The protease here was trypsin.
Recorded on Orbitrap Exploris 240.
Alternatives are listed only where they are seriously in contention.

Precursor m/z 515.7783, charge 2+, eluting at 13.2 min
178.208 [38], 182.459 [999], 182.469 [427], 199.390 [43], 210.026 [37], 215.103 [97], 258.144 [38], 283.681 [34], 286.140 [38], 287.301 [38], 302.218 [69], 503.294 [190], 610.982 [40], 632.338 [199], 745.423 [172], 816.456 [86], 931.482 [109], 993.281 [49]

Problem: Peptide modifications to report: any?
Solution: No modifications to list.

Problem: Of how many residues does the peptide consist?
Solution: It contains 9 residues.

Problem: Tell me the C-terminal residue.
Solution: Arginine (R)

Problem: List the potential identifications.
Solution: VDALEQSLR
ID confidence: 99%

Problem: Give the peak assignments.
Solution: 215.103: b2, 258.144: a3, 286.140: b3, 503.294: y4, 632.338: y5, 745.423: y6, 816.456: y7, 931.482: y8

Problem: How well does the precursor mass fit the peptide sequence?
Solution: Expected m/z 515.7800; deviation -3.3 ppm.

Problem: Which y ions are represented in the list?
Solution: y4, y5, y6, y7 and y8.